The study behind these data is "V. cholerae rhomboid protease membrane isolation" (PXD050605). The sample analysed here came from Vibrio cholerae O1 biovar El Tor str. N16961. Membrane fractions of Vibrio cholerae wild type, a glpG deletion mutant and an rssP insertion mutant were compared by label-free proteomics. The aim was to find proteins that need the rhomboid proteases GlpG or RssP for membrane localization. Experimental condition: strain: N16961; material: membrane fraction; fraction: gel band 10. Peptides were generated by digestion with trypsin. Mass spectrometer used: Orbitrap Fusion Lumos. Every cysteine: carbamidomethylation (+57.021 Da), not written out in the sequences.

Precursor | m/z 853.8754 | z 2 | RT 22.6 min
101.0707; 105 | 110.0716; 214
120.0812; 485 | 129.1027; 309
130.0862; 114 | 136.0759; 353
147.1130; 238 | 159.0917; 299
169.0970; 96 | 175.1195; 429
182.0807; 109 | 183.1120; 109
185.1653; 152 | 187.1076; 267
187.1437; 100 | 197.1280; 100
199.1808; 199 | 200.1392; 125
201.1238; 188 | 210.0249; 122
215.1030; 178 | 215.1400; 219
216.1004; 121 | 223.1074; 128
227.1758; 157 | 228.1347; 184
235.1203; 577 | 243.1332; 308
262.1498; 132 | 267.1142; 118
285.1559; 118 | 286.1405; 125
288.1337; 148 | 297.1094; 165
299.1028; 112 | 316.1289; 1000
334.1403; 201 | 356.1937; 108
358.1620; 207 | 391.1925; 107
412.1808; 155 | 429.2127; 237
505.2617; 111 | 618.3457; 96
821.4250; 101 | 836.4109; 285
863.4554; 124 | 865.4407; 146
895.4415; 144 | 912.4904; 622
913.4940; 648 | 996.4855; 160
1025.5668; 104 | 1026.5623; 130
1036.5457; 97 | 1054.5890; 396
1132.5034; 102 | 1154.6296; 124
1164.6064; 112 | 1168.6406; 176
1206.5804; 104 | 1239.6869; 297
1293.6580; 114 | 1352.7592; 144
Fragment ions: 120.0812 imm(F), 175.1195 y1, 136.0759 imm(Y), 996.4855 y8, 865.4407 y7, 262.1498 y2, 391.1925 y3
What it could be:
  FDGNNYMFVIDESR [strong, 90%]
PTMs: none
Chemical formula: C75H107N19O25S
Monoisotopic mass: 1705.7406 Da
Protein match: Methyl-accepting chemotaxis protein (VC_1248, Q9KSK8)
Precursor neutral mass: 1705.736 Da